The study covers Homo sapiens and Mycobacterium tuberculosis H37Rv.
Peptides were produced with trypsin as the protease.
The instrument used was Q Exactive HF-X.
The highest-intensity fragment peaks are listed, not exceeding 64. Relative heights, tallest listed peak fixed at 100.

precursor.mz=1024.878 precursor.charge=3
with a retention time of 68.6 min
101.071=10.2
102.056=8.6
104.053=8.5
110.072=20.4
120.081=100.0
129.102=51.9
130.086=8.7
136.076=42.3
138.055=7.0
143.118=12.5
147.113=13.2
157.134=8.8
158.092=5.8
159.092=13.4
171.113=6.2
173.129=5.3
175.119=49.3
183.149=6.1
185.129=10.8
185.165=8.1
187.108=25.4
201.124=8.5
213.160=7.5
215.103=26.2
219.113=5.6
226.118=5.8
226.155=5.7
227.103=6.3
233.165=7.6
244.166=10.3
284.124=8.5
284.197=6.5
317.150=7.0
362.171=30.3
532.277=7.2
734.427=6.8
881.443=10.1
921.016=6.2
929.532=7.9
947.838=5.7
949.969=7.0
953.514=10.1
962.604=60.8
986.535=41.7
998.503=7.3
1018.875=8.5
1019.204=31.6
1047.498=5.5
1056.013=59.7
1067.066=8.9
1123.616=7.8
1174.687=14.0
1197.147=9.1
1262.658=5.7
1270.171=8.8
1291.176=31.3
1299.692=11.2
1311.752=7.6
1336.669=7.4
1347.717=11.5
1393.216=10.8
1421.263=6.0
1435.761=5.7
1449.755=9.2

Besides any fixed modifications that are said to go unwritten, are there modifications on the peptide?
None.

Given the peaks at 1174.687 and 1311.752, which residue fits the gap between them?
The interval measures 137.065 and matches histidine (H), residue mass 137.059.

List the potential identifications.
DVFLGMFLYEYARRHPDYSVVLLLR (0.99)

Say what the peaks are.
175.12,y1
962.60,y8
1174.69,y10
1311.75,y11
734.43,y12++
929.53,y15++
1299.69,y21++
953.51,y23+++
986.54,y24+++
215.10,b2
362.17,b3
532.28,b5
881.44,b14++
949.97,b15++
998.50,b16++
1056.01,b17++
1336.67,b22++
1393.22,b23++
1449.76,b24++
158.09,y1-NH3
921.02,y15-NH3++
1067.07,y17-NH3++
1123.62,y18-NH3++
1197.15,y19-NH3++
1262.66,y20-NH3++
1291.18,y21-NH3++
1347.72,y22-NH3++
1421.26,y23-NH3++
1047.50,b17-NH3++
187.11,a2
1018.88,prec-H2O+++
1019.20,prec-NH3+++
143.12,internal-LG-CO
171.11,internal-LG
185.17,internal-VL-CO
213.16,internal-VL
102.06,imm E
104.05,imm M
110.07,imm H
120.08,imm F
136.08,imm Y